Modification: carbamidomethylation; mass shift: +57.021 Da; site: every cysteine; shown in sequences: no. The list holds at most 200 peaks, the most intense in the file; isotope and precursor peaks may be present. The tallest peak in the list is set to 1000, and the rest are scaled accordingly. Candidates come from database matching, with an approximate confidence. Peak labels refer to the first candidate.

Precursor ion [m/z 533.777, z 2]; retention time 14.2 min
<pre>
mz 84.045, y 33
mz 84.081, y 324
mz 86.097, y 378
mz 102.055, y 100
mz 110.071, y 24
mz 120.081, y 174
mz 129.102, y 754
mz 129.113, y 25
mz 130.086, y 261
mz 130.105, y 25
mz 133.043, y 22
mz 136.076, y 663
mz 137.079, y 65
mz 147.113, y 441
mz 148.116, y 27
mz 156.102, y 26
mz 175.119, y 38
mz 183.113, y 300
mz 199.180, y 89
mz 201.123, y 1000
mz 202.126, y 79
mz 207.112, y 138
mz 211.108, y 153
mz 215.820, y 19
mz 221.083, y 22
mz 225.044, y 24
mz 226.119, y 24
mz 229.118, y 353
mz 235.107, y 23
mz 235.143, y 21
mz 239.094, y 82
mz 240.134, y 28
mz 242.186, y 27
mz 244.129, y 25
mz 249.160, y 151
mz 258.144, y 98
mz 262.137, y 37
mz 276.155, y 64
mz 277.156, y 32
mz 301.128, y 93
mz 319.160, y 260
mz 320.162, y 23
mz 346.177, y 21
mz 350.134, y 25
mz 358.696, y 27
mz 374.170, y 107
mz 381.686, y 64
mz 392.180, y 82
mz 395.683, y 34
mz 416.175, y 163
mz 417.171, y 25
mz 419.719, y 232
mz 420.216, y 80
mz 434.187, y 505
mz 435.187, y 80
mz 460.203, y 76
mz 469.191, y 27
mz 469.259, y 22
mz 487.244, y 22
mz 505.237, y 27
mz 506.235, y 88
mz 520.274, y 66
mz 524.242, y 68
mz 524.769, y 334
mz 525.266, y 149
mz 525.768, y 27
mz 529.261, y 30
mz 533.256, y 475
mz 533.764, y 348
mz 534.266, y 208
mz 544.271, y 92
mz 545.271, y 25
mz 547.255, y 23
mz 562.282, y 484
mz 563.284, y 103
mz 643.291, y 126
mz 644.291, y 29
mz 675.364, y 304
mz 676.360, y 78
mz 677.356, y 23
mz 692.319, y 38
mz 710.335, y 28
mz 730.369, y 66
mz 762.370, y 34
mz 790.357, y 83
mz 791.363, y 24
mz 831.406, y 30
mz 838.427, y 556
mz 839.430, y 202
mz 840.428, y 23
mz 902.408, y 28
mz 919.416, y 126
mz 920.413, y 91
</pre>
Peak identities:
| m/z | ion |
|---|---|
| 84.045 | immonium E-H2O |
| 84.081 | immonium K-NH3 |
| 86.097 | immonium L/I |
| 102.055 | a1 |
| 129.102 | y1-H2O |
| 130.086 | y1-NH3 |
| 130.105 | y1-H2O isotope |
| 136.076 | immonium Y |
| 137.079 | immonium Y isotope |
| 147.113 | y1 |
| 148.116 | y1 isotope |
| 201.123 | a2 |
| 202.126 | a2 isotope |
| 211.108 | b2-H2O |
| 229.118 | b2 |
| 242.186 | int IK |
| 244.129 | y2-H2O |
| 249.160 | int YI-CO |
| 262.137 | y2 |
| 277.156 | int YI |
| 319.160 | y3 |
| 320.162 | y3 isotope |
| 374.170 | b3-H2O |
| 392.180 | b3 |
| 416.175 | y4-H2O |
| 419.719 | y7++ |
| 434.187 | y4 |
| 435.187 | y4 isotope |
| 469.259 | y8++ |
| 520.274 | int YIKN(+0.98) |
| 524.769 | prec-H2O++ |
| 525.266 | prec-H2O++ isotope |
| 525.768 | prec-H2O++ 2nd isotope |
| 544.271 | y5-H2O |
| 545.271 | y5-H2O isotope |
| 562.282 | y5 |
| 563.284 | y5 isotope |
| 675.364 | y6 |
| 730.369 | b6-H2O |
| 838.427 | y7 |
| 839.430 | y7 isotope |
| 840.428 | y7 2nd isotope |
Top hit: EVYIKN(+0.98)GDK
Confidence in the match: firm, 99%
Not ruled out: none
Modified residues: deamidation on N6 | Molecular formula: C47H75N11O17 | Theoretical neutral mass: 1065.5342 Da | Share of listed intensity explained: 70% | Bonds covered: 8 of 8 | Protein match: Complement factor B (CFB, P00751) | Location: 644-652 | Neutral mass: 1065.539 Da

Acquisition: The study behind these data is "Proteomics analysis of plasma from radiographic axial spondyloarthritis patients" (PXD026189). The analysed material came from Homo sapiens. Recorded for this sample: material: depleted plasma; treatment: adalimumab; clinical group: axial spondyloarthritis, non-responder. Enzyme used for proteolysis: trypsin. What were the spectra measured on? Q Exactive HF.